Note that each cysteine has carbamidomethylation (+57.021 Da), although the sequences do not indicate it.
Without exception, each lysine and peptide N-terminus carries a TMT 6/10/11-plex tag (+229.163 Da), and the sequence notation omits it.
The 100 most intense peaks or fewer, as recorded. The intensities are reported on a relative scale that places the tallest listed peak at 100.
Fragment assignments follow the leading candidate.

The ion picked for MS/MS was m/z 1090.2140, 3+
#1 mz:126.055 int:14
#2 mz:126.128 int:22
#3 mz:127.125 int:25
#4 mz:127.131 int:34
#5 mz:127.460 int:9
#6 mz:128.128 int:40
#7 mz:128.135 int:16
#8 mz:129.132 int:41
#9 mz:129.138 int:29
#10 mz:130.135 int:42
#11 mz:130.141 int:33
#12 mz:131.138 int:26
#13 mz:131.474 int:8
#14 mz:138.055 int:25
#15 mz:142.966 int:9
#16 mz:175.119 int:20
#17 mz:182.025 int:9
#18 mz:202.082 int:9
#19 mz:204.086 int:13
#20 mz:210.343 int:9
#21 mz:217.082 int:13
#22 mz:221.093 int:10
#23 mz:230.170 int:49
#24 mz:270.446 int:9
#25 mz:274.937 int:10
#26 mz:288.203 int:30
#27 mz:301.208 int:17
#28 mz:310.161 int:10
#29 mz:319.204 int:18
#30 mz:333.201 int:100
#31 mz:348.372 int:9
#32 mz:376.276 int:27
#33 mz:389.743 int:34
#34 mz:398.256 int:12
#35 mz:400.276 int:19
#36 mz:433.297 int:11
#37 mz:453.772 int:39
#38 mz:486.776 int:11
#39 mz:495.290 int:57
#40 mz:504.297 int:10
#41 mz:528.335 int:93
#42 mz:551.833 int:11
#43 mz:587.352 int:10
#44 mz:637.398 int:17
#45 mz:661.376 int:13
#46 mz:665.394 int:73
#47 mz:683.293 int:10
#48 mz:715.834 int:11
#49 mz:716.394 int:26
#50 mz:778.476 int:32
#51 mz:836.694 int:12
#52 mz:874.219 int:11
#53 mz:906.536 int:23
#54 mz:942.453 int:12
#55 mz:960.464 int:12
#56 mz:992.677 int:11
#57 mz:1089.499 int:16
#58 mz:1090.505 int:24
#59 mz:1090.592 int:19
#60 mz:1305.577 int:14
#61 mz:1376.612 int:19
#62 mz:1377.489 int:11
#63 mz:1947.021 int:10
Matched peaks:
175.119  y1 +R
288.203  y2 +L
587.352  y5 +LGE
716.394  y6 +E
960.464  y8 +ED
1305.577  y11 +SEE
1376.612  y12 +A
301.208  b1 +A
400.276  b2 +V
528.335  b3 +Q
665.394  b4 +H
333.201  b4++
778.476  b5 +L
389.743  b5++
906.536  b6 +Q
453.772  b6++
504.297  b7++ +T
661.376  b10++ +ISN
942.453  y8-H2O
495.290  b7-H2O++
551.833  b8-H2O++
1947.021  b16-NH3
637.398  a4
202.082  int. SN
217.082  int. SE
230.170  whole tag
126.128  reporter
127.125  reporter
127.131  reporter
128.128  reporter
128.135  reporter
129.132  reporter
129.138  reporter
130.135  reporter
130.141  reporter
131.138  reporter
Candidates, best first:
#1 AVQHLQTISNLSENQASEEEDELGELR, probability 99%
Calculated monoisotopic mass: 3267.6058 Da
Precursor error: +4.4 ppm
Share of listed intensity explained: 75%
Backbone bonds with an ion: 15 of 26
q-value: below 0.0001
Protein: Protein phosphatase 1 regulatory subunit 1B (Ppp1r1b, Q60829)
Position in protein: 81-107
Species: Mus musculus
Precursor neutral mass: 3267.620 Da
Order not shown by the fragments: I8-N10, L11-Q15, S17-E19, E20-D21, L23-E25

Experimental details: The origin of the sample is Mus musculus. Experimental condition: material: spinal cord, Triton X-100 insoluble fraction; extract: 0.5% Triton X-100 insoluble fraction. Proteins were digested with trypsin. Instrument = Orbitrap Fusion Lumos.